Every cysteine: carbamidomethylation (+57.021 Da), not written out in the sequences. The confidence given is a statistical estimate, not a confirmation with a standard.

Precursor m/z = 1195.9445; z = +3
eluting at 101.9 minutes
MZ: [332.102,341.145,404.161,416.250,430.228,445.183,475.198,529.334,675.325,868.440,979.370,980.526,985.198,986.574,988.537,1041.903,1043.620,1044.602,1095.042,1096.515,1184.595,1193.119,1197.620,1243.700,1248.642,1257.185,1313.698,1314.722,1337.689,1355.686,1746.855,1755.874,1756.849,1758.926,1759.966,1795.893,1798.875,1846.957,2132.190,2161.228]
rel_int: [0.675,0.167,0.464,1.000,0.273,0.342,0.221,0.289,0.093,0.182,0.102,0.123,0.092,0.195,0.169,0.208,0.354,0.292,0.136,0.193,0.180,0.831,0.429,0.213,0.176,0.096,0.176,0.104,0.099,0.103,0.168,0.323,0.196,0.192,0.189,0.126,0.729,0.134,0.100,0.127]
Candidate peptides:
#1 [Carbamyl]-CQLPQDPGCTNLLSLSPFEAASLGGSLTVLPATK (prob. 60%)
#2 anything else (prob. 40%)
Precursor neutral mass: 3584.812 Da
Fragment ions:
ion	m/z
y4	416.250
y5	529.334
y10	986.574
y11	1043.620
b2	332.102
b3	445.183
internal-PQD	341.145

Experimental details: The sample was obtained from Homo sapiens. Recorded for this sample: strain: U2OS; treatment: hydroxyurea; time: 24 h; extract: His10-SUMO-2 conjugate purification (denaturing). Proteins were proteolysed with trypsin. Fragmentation method: HCD.